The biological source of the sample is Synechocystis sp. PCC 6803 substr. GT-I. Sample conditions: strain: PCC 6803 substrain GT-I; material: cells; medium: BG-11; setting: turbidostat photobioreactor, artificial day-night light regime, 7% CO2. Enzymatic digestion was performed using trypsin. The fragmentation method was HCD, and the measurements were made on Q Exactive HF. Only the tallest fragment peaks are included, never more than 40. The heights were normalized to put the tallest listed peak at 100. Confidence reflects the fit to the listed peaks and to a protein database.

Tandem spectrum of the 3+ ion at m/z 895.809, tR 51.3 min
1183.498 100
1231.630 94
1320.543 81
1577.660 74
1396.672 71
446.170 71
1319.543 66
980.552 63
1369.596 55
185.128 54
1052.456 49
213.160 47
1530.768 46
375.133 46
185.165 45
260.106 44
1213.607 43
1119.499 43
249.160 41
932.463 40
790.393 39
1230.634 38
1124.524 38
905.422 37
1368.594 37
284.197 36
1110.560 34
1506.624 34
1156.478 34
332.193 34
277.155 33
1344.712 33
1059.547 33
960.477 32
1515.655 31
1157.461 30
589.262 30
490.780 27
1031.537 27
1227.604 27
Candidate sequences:
#1 AIAPLPENTIVAVN(deam)ADDPTLSHLGQK [0.55]
Peak assignments: b2 (185.13); y3 (332.19); y9++ (490.78); y9 (980.55); y21++ (1110.56); y13 (1396.67)